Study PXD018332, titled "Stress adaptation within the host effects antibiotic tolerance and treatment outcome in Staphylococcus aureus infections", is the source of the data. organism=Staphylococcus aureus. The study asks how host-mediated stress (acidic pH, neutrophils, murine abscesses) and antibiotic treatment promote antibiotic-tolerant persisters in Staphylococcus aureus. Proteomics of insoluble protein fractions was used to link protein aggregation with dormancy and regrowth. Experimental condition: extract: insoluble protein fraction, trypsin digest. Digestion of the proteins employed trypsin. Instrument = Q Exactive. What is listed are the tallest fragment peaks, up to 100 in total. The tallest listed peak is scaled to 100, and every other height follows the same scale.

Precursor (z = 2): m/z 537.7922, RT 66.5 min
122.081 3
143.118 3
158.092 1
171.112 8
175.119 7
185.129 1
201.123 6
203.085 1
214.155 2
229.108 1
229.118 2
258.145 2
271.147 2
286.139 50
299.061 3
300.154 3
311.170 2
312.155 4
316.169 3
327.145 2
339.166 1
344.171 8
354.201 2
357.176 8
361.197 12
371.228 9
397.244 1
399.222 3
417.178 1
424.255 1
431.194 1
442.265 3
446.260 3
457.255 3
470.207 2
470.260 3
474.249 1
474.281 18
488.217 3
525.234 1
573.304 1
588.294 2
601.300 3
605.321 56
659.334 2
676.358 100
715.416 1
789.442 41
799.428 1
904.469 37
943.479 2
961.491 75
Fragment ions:
a2 143.12
y1-NH3 158.09
b2 171.11
y1 175.12
int LA 185.13
int DL-CO 201.12
int AM 203.09
int DL 229.12
a3 258.15
b3 286.14
int DLA 300.15
int LAM 316.17
y2-NH3 344.17
int GDLA 357.18
y2 361.20
a4 371.23
b4 399.22
int DLAM 431.19
a5 442.27
y3-NH3 457.26
b5 470.26
y3 474.28
a6 573.30
y4-NH3 588.29
b6 601.30
y4 605.32
y5-NH3 659.33
y5 676.36
y6 789.44
y7 904.47
y8-H2O 943.48
y8 961.49
Likeliest peptide: LGDLAMIWR
Probability: 99%
Molecular formula: C49H79N13O12S | Theoretical neutral mass: 1073.5692 Da | Intensity explained: 93% | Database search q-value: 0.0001 | From protein: 6-phosphogluconate dehydrogenase, decarboxylating (gnd, Q931R3) | Organism: Staphylococcus aureus | Observed mass: 1073.570 Da | Order not fixed by the main ion series: none